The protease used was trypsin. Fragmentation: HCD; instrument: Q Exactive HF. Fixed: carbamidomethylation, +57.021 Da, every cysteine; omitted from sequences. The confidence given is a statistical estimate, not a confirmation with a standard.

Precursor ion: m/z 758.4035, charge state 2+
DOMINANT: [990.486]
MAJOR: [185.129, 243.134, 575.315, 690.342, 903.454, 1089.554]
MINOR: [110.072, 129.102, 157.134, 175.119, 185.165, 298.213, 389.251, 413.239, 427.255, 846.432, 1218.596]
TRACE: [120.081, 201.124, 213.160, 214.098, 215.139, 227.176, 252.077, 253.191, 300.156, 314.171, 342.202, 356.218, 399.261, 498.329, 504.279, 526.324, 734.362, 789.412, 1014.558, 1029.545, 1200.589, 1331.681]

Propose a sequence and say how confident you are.
ALLEVSGGVN(deam)ADTIR
Posterior probability: 99%

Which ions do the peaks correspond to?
{"157.134": "a2", "175.119": "y1", "185.129": "b2", "215.139": "int. TI", "227.176": "int. LL", "243.134": "int. LE", "298.213": "b3", "342.202": "int. LEV", "356.218": "int. LLE", "389.251": "y3", "399.261": "a4", "427.255": "b4", "498.329": "a5", "504.279": "y4", "526.324": "b5", "575.315": "y5", "690.342": "y6", "789.412": "y7", "846.432": "y8", "903.454": "y9", "990.486": "y10", "1089.554": "y11", "1200.589": "y12-H2O", "1218.596": "y12", "1331.681": "y13"}

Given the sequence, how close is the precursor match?
The calculated m/z equals 758.4043; accordingly, the error equals -1.0 ppm.

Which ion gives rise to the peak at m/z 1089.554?
The ion y11 gives the peak at m/z 1089.554; it corresponds to the last 11 residues (VSGGVNADTIR), charge 1+.

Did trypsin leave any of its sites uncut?
No missed sites.